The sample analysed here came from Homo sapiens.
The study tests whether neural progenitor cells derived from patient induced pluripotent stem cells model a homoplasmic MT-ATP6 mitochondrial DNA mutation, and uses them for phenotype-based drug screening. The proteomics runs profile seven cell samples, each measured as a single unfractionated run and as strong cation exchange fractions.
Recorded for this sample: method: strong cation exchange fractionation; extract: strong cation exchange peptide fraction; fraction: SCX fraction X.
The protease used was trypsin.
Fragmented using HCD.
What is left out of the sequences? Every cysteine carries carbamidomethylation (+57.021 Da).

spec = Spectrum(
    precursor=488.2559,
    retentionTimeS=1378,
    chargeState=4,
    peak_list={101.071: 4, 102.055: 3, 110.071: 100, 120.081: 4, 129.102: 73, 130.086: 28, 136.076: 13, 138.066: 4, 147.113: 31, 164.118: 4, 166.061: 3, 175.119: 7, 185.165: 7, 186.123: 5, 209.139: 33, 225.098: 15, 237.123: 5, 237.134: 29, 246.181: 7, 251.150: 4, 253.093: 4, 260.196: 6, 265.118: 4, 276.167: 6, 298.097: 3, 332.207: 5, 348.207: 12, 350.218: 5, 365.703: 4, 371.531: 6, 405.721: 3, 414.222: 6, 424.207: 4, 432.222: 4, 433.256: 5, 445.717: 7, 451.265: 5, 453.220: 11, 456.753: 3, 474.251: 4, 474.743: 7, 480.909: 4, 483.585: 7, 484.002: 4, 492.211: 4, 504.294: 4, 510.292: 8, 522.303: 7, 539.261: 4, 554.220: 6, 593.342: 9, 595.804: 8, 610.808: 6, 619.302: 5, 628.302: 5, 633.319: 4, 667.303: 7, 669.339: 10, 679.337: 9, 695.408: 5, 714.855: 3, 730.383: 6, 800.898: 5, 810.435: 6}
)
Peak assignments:
- 110.071: immonium H
- 129.102: y1-H2O
- 130.086: y1-NH3
- 136.076: immonium Y
- 147.113: y1
- 186.123: int(GK)
- 209.139: a2
- 225.098: int(HD-CO)
- 237.123: int(TY-CO)
- 237.134: b2
- 246.181: y2
- 251.150: int(IH)
- 253.093: int(HD)
- 265.118: int(TY)
- 298.097: int(HC)
- 332.207: b3-H2O
- 348.207: y6^2
- 350.218: b3
- 365.703: b7^2
- 405.721: y7^2
- 433.256: b4-H2O
- 445.717: b8^2
- 451.265: b4
- 474.251: y8^2
- 480.909: b13^3
- 484.002: prec-NH3^4
- 504.294: b5-H2O
- 510.292: y4
- 522.303: b5
- 593.342: b6
- 610.808: y10^2
- 619.302: b11-H2O^2
- 628.302: b11^2
- 679.337: y11^2
- 695.408: y6
- 714.855: y12^2
- 800.898: y14^2
- 810.435: y7
Top hit: HVLTAAHCIHDGKTYVK
ID confidence: 0.99
Close rivals: nothing close
Modifications: only the fixed ones; Formula: C86H136N26O24S; Error: +0.2 ppm; Intensity explained: 77%; Organism: Homo sapiens; Measured neutral mass: 1948.994 Da